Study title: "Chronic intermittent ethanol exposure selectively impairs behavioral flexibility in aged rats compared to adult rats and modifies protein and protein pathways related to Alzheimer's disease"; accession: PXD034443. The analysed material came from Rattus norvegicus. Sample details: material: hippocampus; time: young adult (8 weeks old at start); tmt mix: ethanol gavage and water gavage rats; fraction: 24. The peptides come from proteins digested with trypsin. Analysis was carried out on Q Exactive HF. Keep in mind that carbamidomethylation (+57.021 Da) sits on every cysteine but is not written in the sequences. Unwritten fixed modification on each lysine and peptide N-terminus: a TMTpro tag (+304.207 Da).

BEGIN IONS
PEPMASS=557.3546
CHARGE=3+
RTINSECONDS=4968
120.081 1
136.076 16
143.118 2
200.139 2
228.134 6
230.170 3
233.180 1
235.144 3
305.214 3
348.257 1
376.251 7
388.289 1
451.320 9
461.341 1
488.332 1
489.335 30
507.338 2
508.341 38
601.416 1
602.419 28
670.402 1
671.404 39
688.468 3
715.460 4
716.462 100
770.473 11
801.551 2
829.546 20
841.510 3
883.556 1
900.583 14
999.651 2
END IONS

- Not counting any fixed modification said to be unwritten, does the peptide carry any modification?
  Nope.

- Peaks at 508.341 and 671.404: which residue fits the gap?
  The observed gap, 163.063, agrees with the residue mass of tyrosine (Y), 163.063.

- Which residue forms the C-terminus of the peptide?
  K (lysine).

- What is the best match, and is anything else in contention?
  AIINLAVYGK - 99%

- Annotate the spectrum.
  136.076: imm. Y; 200.139: internal-IN-CO; 228.134: internal-IN; 305.214: whole tag; 348.257: a1; 376.251: b1; 451.320: y1; 461.341: a2; 489.335: b2; 508.341: y2; 602.419: b3; 671.404: y3; 688.468: a4; 716.462: b4; 770.473: y4; 801.551: a5; 829.546: b5; 841.510: y5; 883.556: b6-NH3; 900.583: b6; 999.651: b7